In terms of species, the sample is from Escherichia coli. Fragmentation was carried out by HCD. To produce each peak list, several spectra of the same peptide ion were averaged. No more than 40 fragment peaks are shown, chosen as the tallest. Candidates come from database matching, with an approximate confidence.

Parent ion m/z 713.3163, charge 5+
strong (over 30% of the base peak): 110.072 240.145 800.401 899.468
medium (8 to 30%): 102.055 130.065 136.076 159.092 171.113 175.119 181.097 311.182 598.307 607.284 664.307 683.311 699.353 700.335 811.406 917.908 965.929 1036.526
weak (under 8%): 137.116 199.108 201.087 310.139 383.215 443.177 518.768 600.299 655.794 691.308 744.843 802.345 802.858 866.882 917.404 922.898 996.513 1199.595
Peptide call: RMAEENK[Carbamidomethyl]WTDNAEPTEDSSDYHVTTSQHAR 0.30; alternatively RM[Carbamidomethyl]AEENKWTDNAEPTEDSSDYHVTTSQHAR 0.30; alternatively [Carbamidomethyl]-RMAEENKWTDNAEPTEDSSDYHVTTSQHAR 0.05; alternatively RMAEENKWTDNAE[Carbamidomethyl]PTEDSSDYHVTTSQHAR 0.05
Assigned peaks, taking the likeliest candidate: 175.12 [y1 +R], 383.22 [y3 +HA], 598.31 [y5 +SQ], 699.35 [y6 +T], 800.40 [y7 +T], 899.47 [y8 +V], 1036.53 [y9 +H], 518.77 [y9(2+)], 1199.60 [y10 +Y], 600.30 [y10(2+)], 744.84 [y13(2+) +SSD], 866.88 [y15(2+) +ED], 917.40 [y16(2+) +T], 965.93 [y17(2+) +P], 171.11 [PT-28 internal], 181.10 [PT-18 internal], 199.11 [PT internal], 201.09 [AE internal], 443.18 [PTED internal], 102.06 [imm. E], 110.07 [imm. H], 136.08 [imm. Y], 159.09 [imm. W], 917.91 [y16(2+) 13C]